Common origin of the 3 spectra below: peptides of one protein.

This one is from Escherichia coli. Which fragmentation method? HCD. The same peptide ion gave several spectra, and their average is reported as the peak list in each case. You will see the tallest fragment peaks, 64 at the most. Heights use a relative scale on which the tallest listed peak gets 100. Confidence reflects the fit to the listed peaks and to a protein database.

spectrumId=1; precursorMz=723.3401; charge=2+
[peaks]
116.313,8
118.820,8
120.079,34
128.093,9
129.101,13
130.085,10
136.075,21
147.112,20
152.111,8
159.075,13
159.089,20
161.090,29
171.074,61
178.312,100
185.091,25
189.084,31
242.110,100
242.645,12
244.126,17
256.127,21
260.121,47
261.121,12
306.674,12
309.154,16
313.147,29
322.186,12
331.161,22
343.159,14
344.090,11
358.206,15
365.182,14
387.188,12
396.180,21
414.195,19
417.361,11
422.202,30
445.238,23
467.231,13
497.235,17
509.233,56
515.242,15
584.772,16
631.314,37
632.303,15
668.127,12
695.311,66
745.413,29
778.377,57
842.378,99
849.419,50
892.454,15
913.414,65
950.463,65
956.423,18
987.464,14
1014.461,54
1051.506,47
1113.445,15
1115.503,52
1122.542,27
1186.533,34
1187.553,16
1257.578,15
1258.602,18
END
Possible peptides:
#1 TSAATTAFWSGM[Oxidation]AK (confidence 99%)
Annotated peaks: y1 at 147.112; y3 at 365.182; y4 at 422.202; y5 at 509.233; y6 at 695.311; y7 at 842.378; y8 at 913.414; y9 at 1014.461; y10 at 1115.503; y11 at 1186.533; y12 at 1257.578; b2 at 189.084; b3 at 260.121; b4 at 331.161; y1-H2O at 129.101; y1-NH3 at 130.085; y4-CH4SO at 358.206; y5-CH4SO at 445.238; y6-CH4SO at 631.314; y7-CH4SO at 778.377; y8-CH4SO at 849.419; y9-CH4SO at 950.463; y10-CH4SO at 1051.506; y11-CH4SO at 1122.542; y11-H2O^2+ at 584.772; b2-H2O at 171.074; b3-H2O at 242.110; b4-H2O at 313.147; b5-H2O at 414.195; b6-H2O at 515.242; a2 at 161.090; internal SA at 159.075; internal AAT at 244.126; imm. F at 120.079; imm. W at 159.089; b3 13C at 261.121; y11 13C at 1187.553; y12 13C at 1258.602

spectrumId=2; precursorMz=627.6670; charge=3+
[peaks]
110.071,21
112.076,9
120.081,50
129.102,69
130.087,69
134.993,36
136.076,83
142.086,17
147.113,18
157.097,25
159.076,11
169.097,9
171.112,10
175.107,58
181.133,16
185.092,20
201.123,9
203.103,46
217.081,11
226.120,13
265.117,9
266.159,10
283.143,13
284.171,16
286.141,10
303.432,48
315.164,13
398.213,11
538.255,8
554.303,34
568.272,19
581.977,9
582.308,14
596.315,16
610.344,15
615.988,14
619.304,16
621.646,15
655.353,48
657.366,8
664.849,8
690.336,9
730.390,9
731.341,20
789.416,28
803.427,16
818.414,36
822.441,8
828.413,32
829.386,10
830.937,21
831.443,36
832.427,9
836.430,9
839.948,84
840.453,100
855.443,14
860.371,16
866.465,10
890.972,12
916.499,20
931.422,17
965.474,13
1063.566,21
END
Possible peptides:
#1 TTTTERILFYTGVNHK (confidence 99%)
Annotated peaks: y1 at 147.113; y2 at 284.171; y3 at 398.213; y5 at 554.303; y6 at 655.353; y7 at 818.414; y8 at 965.474; y13^2+ at 789.416; y14^2+ at 839.948; b2 at 203.103; b6 at 690.336; b7 at 803.427; b8 at 916.499; b9 at 1063.566; y1-H2O at 129.102; y1-NH3 at 130.087; y2-H2O at 266.159; y12-NH3^2+ at 730.390; y14-H2O^2+ at 830.937; y14-NH3^2+ at 831.443; b2-H2O at 185.092; b3-H2O at 286.141; a2 at 175.107; internal GV at 157.097; internal TG at 159.076; internal YT at 265.117; imm. H at 110.071; imm. F at 120.081; imm. Y at 136.076; y14^2+ 13C at 840.453

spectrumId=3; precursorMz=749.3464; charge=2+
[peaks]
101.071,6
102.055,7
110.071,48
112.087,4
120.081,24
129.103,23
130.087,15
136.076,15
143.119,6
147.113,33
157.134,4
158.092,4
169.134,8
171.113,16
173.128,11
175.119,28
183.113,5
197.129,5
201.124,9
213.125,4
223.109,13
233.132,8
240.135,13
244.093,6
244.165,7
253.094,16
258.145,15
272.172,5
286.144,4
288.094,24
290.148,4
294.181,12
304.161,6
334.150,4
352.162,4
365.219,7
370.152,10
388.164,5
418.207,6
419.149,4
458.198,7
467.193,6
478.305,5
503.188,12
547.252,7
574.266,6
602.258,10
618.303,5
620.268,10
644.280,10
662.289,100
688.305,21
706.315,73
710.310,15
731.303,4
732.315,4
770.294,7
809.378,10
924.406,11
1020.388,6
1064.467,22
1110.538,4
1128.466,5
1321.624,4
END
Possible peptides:
#1 SYHDVDSSELAFK (confidence 99%)
Annotated peaks: y1 at 147.113; y2 at 294.181; y3 at 365.219; y4 at 478.305; y10 at 1110.538; b3 at 388.164; b4 at 503.188; b5 at 602.258; b9 at 1020.388; y1-H2O at 129.103; y1-NH3 at 130.087; y10-NH3^2+ at 547.252; b3-H2O at 370.152; a2 at 223.109; a5 at 574.266; internal HDV at 352.162; internal DSSE at 419.149; internal HDVD at 467.193; imm. E at 102.055; imm. H at 110.071; imm. F at 120.081; imm. Y at 136.076

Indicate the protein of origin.
Elongation factor G (fusA, P0A6M8).

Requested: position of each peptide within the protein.
TTTTERILFYTGVNHK (24-39), TSAATTAFWSGMAK (64-77), SYHDVDSSELAFK (582-594).

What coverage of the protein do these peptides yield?
A total of 43 of 704 residues (6%).